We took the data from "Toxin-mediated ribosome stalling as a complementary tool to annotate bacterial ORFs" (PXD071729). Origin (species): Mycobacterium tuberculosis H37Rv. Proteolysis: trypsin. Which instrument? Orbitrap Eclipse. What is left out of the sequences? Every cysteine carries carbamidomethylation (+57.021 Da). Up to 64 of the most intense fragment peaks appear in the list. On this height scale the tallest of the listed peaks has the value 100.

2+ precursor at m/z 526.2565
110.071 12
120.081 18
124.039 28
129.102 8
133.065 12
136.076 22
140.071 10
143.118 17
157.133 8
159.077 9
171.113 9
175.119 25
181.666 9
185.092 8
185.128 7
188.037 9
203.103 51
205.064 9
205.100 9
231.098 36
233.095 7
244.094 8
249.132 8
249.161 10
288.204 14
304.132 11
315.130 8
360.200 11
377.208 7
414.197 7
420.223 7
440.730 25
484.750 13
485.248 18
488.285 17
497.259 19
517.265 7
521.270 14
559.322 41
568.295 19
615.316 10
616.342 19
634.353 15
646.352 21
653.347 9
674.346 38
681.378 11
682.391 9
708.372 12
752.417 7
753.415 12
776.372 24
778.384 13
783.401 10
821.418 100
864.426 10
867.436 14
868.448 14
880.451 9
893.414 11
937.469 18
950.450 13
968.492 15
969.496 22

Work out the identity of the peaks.
ion	m/z
y(7)	821.418
a(2)	203.103
y(5)	559.322
y(6)	674.346
b(2)	231.098
y(1)	175.119
imm. F	120.081
y(4)	488.285
y(2)	288.204
y(8)	950.450

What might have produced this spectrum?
{"TEFDAAEIR": "99%"}